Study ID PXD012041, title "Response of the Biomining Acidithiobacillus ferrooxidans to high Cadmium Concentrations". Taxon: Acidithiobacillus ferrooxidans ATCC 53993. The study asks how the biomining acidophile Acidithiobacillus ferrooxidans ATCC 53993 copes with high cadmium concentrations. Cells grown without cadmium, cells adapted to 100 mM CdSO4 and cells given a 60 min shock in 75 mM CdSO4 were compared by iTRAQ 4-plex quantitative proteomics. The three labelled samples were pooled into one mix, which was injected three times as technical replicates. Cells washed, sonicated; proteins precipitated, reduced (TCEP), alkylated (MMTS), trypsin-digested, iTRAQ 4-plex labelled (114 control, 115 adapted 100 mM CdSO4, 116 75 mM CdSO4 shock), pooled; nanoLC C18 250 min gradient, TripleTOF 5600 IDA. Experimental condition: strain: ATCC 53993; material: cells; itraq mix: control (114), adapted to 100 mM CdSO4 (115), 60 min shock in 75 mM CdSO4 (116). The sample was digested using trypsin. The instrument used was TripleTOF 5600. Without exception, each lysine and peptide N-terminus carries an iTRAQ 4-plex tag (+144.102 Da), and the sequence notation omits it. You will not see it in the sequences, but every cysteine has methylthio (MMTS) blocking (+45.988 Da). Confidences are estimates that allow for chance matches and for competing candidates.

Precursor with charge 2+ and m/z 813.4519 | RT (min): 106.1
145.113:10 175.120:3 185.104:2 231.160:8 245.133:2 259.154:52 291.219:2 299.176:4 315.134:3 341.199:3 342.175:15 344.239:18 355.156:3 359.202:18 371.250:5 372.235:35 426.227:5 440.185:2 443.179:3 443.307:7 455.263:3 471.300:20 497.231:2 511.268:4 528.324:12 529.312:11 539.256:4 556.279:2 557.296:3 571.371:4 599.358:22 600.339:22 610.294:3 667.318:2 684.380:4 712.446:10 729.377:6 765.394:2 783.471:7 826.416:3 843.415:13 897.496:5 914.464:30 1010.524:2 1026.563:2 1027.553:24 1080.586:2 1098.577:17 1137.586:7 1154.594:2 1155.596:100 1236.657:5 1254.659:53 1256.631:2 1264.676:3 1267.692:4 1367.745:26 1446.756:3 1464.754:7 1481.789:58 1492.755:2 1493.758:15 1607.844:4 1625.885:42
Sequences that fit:
  NIVGAIANEAGIPSR (prob. 0.99)
Modifications: only the fixed ones
Monoisotopic mass: 1624.9019 Da
Precursor mass error: -7.7 ppm
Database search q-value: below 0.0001
Protein: ATP-dependent RNA helicase DeaD (deaD, A0A2W1K6B6)
Location: 506-520
Order not fixed by the main ion series: G11-I12, P13-S14
Assignments:
145.113 10 ?
175.120 3 y1+
185.104 2 ?
231.160 8 a1+
245.133 2 ?
259.154 52 b1+
291.219 2 ?
299.176 4 ?
315.134 3 ?
341.199 3 y3-H2O+
342.175 15 y3-NH3+
344.239 18 a2+
355.156 3 ?
359.202 18 y3+
371.250 5 ?
372.235 35 b2+
426.227 5 ?
440.185 2 ?
443.179 3 ?
443.307 7 a3+
455.263 3 y4-NH3+
471.300 20 b3+
497.231 2 ?
511.268 4 ?
528.324 12 b4+
529.312 11 y5+
539.256 4 ?
556.279 2 ?
557.296 3 ?
571.371 4 ?
599.358 22 b5+
600.339 22 y6+
610.294 3 ?
667.318 2 ?
684.380 4 y14++
712.446 10 b6+
729.377 6 y7+
765.394 2 ?
783.471 7 b7+
826.416 3 y8-NH3+
843.415 13 y8+
897.496 5 ?
914.464 30 y9+
1010.524 2 y10-NH3+
1026.563 2 b9+
1027.553 24 y10+
1080.586 2 b10-NH3+
1098.577 17 y11+
1137.586 7 b11-NH3+
1154.594 2 ?
1155.596 100 y12+
1236.657 5 y13-H2O+
1254.659 53 y13+
1256.631 2 ?
1264.676 3 ?
1267.692 4 b12+
1367.745 26 y14+
1446.756 3 ?
1464.754 7 ?
1481.789 58 ?
1492.755 2 ?
1493.758 15 ?
1607.844 4 ?
1625.885 42 p+